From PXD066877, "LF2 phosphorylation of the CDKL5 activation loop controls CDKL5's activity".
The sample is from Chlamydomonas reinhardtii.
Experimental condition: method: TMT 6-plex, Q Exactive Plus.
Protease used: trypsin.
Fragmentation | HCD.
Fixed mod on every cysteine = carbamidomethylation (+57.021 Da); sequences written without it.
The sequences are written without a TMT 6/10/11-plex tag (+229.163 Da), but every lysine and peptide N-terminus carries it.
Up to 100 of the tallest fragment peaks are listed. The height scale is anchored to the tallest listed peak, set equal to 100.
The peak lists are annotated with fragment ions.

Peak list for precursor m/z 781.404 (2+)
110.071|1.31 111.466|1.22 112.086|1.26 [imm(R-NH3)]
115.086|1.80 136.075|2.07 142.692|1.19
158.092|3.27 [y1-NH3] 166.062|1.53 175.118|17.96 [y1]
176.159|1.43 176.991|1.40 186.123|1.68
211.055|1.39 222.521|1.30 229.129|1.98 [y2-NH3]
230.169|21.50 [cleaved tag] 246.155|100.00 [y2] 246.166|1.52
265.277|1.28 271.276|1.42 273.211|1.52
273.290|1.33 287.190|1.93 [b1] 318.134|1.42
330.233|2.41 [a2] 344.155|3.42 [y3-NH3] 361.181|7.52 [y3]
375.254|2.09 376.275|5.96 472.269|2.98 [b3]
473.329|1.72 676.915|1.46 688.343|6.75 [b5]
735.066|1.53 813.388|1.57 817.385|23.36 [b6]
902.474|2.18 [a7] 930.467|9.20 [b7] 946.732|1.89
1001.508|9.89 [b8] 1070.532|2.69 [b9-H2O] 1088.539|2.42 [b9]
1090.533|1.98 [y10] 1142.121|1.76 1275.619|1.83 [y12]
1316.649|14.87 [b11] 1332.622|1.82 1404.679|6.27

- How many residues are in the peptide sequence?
  A total of 13 residues.

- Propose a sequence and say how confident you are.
  1. GANSEEIASLDAR [99%]

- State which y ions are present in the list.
  y1, y2, y3, y10 and y12.

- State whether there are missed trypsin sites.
  No missed sites.

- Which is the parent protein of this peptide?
  Uncharacterized protein (CHLRE_03g161550v5, A8IFZ1), residues 708 to 720.

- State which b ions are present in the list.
  b1, b3, b5, b6, b7, b8, b9 and b11.